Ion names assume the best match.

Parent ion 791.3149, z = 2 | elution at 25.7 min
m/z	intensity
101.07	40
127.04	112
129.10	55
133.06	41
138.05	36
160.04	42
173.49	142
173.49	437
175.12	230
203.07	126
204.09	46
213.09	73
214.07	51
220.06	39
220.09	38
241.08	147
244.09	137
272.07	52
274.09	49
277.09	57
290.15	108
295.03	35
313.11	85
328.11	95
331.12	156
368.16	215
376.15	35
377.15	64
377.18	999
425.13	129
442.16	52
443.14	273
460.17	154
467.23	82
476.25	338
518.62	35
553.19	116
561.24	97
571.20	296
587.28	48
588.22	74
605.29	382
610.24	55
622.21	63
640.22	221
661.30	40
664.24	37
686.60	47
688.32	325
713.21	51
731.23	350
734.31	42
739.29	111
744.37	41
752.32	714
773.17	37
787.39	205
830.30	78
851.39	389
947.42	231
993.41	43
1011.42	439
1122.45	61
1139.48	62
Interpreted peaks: {"y1": 175.12, "y2": 290.15, "y3": 377.18, "y4": 476.25, "y5": 605.29, "y6": 752.32, "y7": 851.39, "y8": 1011.42, "y9": 1139.48, "b2": 241.08, "b3": 328.11, "b4": 443.14, "b5": 571.20, "b6": 731.23, "b7": 830.30, "y5-H2O": 587.28, "y6-CH4SO": 688.32, "y6-H2O": 734.31, "y6-NH3^2+": 368.16, "y7-CH4SO": 787.39, "y8-CH4SO": 947.42, "y8-H2O": 993.41, "y9-NH3": 1122.45, "y9-H2O^2+": 561.24, "b4-H2O": 425.13, "b5-H2O": 553.19, "b6-H2O": 713.21, "a2": 213.09, "int(SD)": 203.07, "int(DQ)": 244.09, "int(M(ox)E)": 277.09, "int(SDQ-H2O)": 313.11, "int(SDQ)": 331.12, "int(VM(ox)E)": 376.15, "int(ESDQ)": 460.17, "imm. Q": 101.07}
Leading candidate: (pyro)-QESDQC(cam)VM(ox)EVSDR
How sure: very strong
Also possible: nothing close
Modifications: cyclisation to pyroglutamate on the N-terminus, carbamidomethylation on C6 and oxidation on M8; Formula: C60H96N18O28S2; Mass error: +4.4 ppm; Matched intensity: 77%; Bonds covered: 11 of 12; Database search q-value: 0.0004; Source protein: Trefoil factor 2 (TFF2, Q03403); Location: 76-88; Neutral mass: 1580.615 Da; Stretches of unproven order: Q1-E2

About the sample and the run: The digest was prepared with trypsin. Data were collected with HCD fragmentation on Orbitrap Fusion.